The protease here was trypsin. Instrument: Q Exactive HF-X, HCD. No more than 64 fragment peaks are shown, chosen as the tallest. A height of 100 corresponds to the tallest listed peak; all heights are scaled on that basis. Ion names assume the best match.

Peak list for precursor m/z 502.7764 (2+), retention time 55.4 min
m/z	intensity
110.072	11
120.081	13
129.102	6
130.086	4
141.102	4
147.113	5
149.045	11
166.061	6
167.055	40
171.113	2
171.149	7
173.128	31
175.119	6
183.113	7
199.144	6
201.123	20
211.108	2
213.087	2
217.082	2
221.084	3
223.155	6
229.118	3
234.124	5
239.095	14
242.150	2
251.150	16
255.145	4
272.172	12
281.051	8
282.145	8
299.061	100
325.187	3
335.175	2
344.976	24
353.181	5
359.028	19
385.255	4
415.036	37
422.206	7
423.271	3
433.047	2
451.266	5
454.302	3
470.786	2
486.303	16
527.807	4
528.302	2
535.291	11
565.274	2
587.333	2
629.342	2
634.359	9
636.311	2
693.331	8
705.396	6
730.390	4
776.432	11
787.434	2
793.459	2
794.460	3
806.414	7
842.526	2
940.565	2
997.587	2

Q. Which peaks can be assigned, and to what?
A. 129.102 y1-H2O; 130.086 y1-NH3; 147.113 y1; 201.123 a2; 211.108 b2-H2O; 229.118 b2; 282.145 b3-H2O; 335.175 y3; 353.181 b4-H2O; 422.206 y4; 535.291 y5; 634.359 y6; 705.396 y7; 776.432 y8

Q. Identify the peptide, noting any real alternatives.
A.
#1 EVAAVLSGMK, probability 99%

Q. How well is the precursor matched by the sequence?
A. The calculated m/z comes out at 502.7759, for an error of +1.0 ppm.

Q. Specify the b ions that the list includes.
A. b2.